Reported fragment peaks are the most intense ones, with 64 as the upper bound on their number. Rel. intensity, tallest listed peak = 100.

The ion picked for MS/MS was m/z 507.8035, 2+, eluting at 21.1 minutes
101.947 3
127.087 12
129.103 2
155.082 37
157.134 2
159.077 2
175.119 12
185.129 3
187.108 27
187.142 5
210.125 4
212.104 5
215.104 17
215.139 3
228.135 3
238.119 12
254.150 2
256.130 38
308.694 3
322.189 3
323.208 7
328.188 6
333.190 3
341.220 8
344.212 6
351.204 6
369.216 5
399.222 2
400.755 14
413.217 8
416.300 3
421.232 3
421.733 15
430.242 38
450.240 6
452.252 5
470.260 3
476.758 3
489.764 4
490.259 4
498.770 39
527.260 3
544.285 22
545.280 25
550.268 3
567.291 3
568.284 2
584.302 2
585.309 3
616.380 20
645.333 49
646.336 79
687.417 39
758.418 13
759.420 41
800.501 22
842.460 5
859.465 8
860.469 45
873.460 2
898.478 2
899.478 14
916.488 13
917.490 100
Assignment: DVIAAEKLR
Confidence: confident
PTMs: none
Formula: C44H79N13O14
Theoretical neutral mass: 1013.5869 Da
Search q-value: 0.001
Peptide ends: one end was not made by the enzyme
Residues whose order the peaks leave open: D1-V2, K7-L8
Annotation:
- 175.119: y1
- 187.108: a2
- 215.104: b2
- 308.694: y5²⁺
- 328.188: b3
- 344.212: y6²⁺
- 399.222: b4
- 400.755: y7²⁺
- 416.300: y3
- 452.252: b5-H2O
- 470.260: b5
- 616.380: y5
- 687.417: y6
- 800.501: y7

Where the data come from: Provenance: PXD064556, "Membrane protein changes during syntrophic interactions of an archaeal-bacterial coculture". Organisms in this study: Nitratidesulfovibrio vulgaris str. Hildenborough and Methanococcus maripaludis S2. Sample conditions: treatment: monoculture; material: whole cells; medium: CCMA medium, anaerobic, 37 °C; time: stationary phase. Digestion of the proteins employed trypsin. Instrument = Orbitrap Exploris 480; fragmentation = HCD.